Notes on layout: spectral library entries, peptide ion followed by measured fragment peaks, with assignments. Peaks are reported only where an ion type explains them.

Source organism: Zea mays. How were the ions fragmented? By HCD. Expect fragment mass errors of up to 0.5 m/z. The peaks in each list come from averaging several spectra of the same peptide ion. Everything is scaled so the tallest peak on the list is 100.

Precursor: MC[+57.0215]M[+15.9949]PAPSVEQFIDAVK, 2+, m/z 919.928
mz=120.1 int=59 (F immonium)
mz=129.1 int=18 (y1-H2O)
mz=147.1 int=23 (y1)
mz=246.2 int=14 (y2)
mz=292.0 int=87 (b2)
mz=317.2 int=22 (y3)
mz=421.1 int=18 (b3-H2O)
mz=432.3 int=20 (y4)
mz=439.0 int=50 (b3)
mz=607.2 int=17 (b5)
mz=616.9 int=21 (y11²⁺)
mz=692.3 int=19 (y6)
mz=774.4 int=16 (y14²⁺)
mz=949.5 int=16 (y8)
mz=1135.6 int=15 (y10)
mz=1232.6 int=100 (y11)
mz=1233.6 int=40 (y11 isotope)
mz=1400.8 int=93 (y13)
mz=1401.7 int=46 (y13 isotope)
How sure: 0.98

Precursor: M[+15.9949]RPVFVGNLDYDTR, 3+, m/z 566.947
mz=136.1 int=12 (Y immonium)
mz=175.2 int=12 (y1)
mz=276.2 int=98 (y2)
mz=304.2 int=6 (b2)
mz=324.3 int=6 (b5²⁺)
mz=383.3 int=6 (b3-H2O)
mz=391.3 int=13 (y3)
mz=402.3 int=6 (b7²⁺)
mz=472.4 int=8 (a4)
mz=500.4 int=39 (b4)
mz=501.4 int=8 (b4 isotope)
mz=516.0 int=8 (b9²⁺)
mz=554.3 int=49 (y4)
mz=555.4 int=21 (y4 isotope)
mz=619.4 int=18 (a5)
mz=647.4 int=100 (b5)
mz=648.4 int=23 (b5 isotope)
mz=669.4 int=75 (y5)
mz=670.4 int=14 (y5 isotope)
mz=718.5 int=14 (a6)
mz=746.5 int=23 (b6)
mz=776.5 int=12 (y13²⁺)
mz=782.5 int=21 (y6)
mz=803.5 int=24 (b7)
mz=804.5 int=5 (b7 isotope)
mz=879.5 int=6 (y7-NH3)
mz=896.5 int=14 (y7)
mz=917.5 int=32 (b8)
mz=918.5 int=12 (b8 isotope)
mz=936.5 int=32 (y8-NH3)
mz=937.5 int=15 (y8-NH3 isotope)
mz=953.5 int=37 (y8)
mz=954.6 int=12 (y8 isotope)
mz=1035.5 int=5 (y9-NH3)
How sure: 0.99

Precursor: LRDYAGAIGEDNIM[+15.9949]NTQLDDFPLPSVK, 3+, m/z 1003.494
mz=136.1 int=11 (Y immonium)
mz=147.1 int=16 (y1)
mz=385.3 int=12 (b3)
mz=412.4 int=13 (y4-H2O)
mz=430.4 int=100 (y4)
mz=431.3 int=24 (y4 isotope)
mz=619.4 int=16 (b5)
mz=640.5 int=48 (y6)
mz=641.5 int=22 (y6 isotope)
mz=676.4 int=13 (b6)
mz=719.5 int=15 (a7)
mz=747.5 int=33 (b7)
mz=748.6 int=12 (b7 isotope)
mz=787.6 int=28 (y7)
mz=788.6 int=17 (y7 isotope)
mz=832.6 int=25 (a8)
mz=858.7 int=14 (y15-H2O²⁺)
mz=860.5 int=58 (b8)
mz=861.5 int=28 (b8 isotope)
mz=902.6 int=15 (y8)
mz=1017.6 int=37 (y9)
mz=1018.6 int=18 (y9 isotope)
mz=1046.6 int=18 (b10 or y18²⁺)
mz=1130.7 int=32 (y10)
mz=1161.6 int=21 (b11)
mz=1162.6 int=16 (b11 isotope)
mz=1241.7 int=13 (y11-NH3)
mz=1258.8 int=20 (y11)
mz=1259.8 int=13 (y11 isotope)
mz=1275.7 int=32 (b12)
mz=1276.6 int=24 (b12 isotope)
mz=1388.7 int=22 (b13)
mz=1389.8 int=16 (b13 isotope)
mz=1473.9 int=17 (y13)
mz=1474.9 int=11 (y13 isotope)
mz=1535.9 int=13 (b14)
How sure: 0.99